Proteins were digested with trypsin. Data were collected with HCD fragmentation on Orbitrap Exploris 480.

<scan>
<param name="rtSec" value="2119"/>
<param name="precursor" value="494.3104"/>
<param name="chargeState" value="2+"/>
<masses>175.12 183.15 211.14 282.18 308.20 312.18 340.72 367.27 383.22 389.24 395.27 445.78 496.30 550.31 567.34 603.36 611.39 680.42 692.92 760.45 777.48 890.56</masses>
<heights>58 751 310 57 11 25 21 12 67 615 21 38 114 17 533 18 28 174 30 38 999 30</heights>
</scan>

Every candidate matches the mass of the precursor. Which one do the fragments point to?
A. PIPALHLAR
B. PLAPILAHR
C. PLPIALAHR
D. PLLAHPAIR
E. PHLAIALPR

Option C. b and y ions matched: 10 for A, 10 for B, 13 for C, 7 for D and 4 for E.

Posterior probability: 0.99
Interpreted peaks:
175.12: y1 +R
312.18: y2 +H
383.22: y3 +A
496.30: y4 +L
567.34: y5 +A
680.42: y6 +I
340.72: y6^2
777.48: y7 +P
389.24: y7^2
890.56: y8 +L
445.78: y8^2
211.14: b2 +PL
308.20: b3 +P
550.31: y5-NH3
760.45: y7-NH3
183.15: a2
282.18: internal-PIA
395.27: internal-LPIA
603.36: internal-PIALAH